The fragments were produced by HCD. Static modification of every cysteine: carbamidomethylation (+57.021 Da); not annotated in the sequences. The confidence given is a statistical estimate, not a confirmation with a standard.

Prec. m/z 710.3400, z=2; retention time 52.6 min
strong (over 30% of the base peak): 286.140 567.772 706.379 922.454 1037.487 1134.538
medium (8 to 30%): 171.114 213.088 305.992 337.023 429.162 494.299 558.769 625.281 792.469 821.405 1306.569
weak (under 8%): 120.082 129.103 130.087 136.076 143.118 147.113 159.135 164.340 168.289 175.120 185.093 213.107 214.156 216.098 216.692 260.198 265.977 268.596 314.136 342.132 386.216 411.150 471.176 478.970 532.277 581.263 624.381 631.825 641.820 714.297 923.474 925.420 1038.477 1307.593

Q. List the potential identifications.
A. LGDPDTDPDSFLK 99%

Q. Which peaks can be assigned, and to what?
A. {"147.113": "y1", "260.198": "y2", "494.299": "y4", "706.379": "y6", "821.405": "y7", "922.454": "y8", "1037.487": "y9", "1134.538": "y10", "567.772": "y10++", "625.281": "y11++", "171.114": "b2", "286.140": "b3", "714.297": "b7", "129.103": "y1-H2O", "130.087": "y1-NH3", "558.769": "y10-H2O++", "581.263": "b6-H2O", "143.118": "a2", "185.093": "int DP-CO", "213.088": "int DP", "314.136": "int PDT", "429.162": "int DPDT", "120.082": "F immonium"}

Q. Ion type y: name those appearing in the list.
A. y1, y2, y4, y6, y7, y8, y9, y10 and y11.